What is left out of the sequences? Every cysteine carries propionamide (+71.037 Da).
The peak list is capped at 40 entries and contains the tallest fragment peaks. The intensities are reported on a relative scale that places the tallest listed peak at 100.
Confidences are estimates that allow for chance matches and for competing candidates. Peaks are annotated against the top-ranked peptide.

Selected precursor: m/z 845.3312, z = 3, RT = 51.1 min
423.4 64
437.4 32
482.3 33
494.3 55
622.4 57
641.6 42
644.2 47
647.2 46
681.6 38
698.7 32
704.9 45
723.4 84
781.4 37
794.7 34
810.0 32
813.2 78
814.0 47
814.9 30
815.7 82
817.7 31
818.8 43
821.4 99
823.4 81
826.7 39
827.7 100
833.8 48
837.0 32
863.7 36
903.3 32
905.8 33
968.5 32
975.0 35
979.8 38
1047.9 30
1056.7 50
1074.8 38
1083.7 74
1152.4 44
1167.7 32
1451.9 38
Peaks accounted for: y3 (423.4), y4 (494.3), y5 (622.4), y6 (723.4), y7 (794.7), y8 (968.5), y9 (1083.7), y14^2+ (813.2), b11^2+ (641.6), b13 (1451.9), b19^2+ (1056.7), b19-H2O^2+ (1047.9)
Ranking:
1. NADMSEDM[+15.9949]QQDAVDCATQAM[+15.9949]EK, probability 45%
2. NADM[+15.9949]SEDMQQDAVDCATQAM[+15.9949]EK, probability 40%
Precursor neutral mass: 2532.972 Da

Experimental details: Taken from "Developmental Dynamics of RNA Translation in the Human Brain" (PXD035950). The sample was obtained from Homo sapiens. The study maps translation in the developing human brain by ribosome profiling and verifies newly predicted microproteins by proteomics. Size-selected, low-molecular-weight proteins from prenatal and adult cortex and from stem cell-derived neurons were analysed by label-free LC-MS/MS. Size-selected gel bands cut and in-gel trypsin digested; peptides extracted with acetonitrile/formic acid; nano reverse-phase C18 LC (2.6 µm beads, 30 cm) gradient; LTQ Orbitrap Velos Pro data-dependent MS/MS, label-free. The sample: material: neurons. Protein cleavage by trypsin. The measurements used LTQ Orbitrap Velos as the mass spectrometer and CID for fragmentation. Fragment masses are of low resolution, good to about 0.5 m/z.